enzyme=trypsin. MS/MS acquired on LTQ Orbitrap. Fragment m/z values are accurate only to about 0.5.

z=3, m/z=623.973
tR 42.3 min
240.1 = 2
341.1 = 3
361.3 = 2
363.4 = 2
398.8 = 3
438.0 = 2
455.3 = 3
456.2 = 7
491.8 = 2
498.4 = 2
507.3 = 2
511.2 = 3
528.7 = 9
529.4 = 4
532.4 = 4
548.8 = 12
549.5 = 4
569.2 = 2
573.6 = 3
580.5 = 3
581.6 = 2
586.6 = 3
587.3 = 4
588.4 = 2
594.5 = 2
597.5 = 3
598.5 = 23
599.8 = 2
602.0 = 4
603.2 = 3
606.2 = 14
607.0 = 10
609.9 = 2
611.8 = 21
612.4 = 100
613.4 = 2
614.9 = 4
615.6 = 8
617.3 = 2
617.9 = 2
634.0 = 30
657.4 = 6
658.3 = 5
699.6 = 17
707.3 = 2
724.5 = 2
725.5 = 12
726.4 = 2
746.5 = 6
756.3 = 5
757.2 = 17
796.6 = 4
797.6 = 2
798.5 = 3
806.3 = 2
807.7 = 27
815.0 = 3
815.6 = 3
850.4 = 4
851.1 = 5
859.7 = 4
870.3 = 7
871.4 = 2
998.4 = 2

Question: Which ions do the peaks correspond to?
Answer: 398.8 -> y8 2+; 455.3 -> b4-H2O; 528.7 -> b9-H2O 2+; 548.8 -> y10 2+; 587.3 -> b5-NH3; 598.5 -> y11 2+; 602.0 -> b11 2+; 634.0 -> y12 2+; 657.4 -> b6-H2O; 699.6 -> y13 2+; 725.5 -> y7; 726.4 -> y7 M+1; 757.2 -> y14 2+; 796.6 -> y8; 797.6 -> y8 M+1; 807.7 -> y15 2+; 859.7 -> b16 2+

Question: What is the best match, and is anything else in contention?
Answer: QQTDMAVNWAGGLHHAK(+6)
Posterior probability: 99%